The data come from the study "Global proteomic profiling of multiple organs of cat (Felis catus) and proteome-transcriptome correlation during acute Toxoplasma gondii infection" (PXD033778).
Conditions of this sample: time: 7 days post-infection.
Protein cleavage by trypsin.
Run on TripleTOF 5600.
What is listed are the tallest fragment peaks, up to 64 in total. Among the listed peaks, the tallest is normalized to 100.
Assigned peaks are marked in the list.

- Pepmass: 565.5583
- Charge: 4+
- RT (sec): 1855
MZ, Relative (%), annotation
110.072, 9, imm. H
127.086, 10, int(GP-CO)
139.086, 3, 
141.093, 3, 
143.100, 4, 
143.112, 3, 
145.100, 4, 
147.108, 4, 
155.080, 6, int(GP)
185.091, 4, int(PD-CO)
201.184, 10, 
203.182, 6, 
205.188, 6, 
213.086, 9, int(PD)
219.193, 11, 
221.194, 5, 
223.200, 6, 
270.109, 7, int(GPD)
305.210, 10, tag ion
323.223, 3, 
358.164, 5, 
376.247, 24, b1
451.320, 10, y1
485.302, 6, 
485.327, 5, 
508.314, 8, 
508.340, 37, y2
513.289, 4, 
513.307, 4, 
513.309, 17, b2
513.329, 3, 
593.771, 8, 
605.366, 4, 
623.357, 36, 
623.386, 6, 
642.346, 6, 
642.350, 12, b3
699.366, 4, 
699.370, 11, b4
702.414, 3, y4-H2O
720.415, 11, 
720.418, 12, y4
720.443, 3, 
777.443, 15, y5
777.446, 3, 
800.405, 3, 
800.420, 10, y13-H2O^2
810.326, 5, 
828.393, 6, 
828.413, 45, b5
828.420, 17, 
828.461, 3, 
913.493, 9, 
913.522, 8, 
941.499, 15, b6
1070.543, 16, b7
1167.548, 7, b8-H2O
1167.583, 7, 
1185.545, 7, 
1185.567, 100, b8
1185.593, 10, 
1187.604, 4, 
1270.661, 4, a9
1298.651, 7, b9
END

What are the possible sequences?
[iTRAQ8plex]-AHEGEIEDLALGPDGK[iTRAQ8plex] (0.99)

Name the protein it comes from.
Prolactin regulatory element-binding protein (PREB, A0ABI7XE37), residues 195 to 210.

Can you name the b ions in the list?
b1, b2, b3, b4, b5, b6, b7, b8 and b9.

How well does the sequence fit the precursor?
Referenced to the computed m/z of 565.5574, the error is +1.6 ppm.

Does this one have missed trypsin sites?
Zero.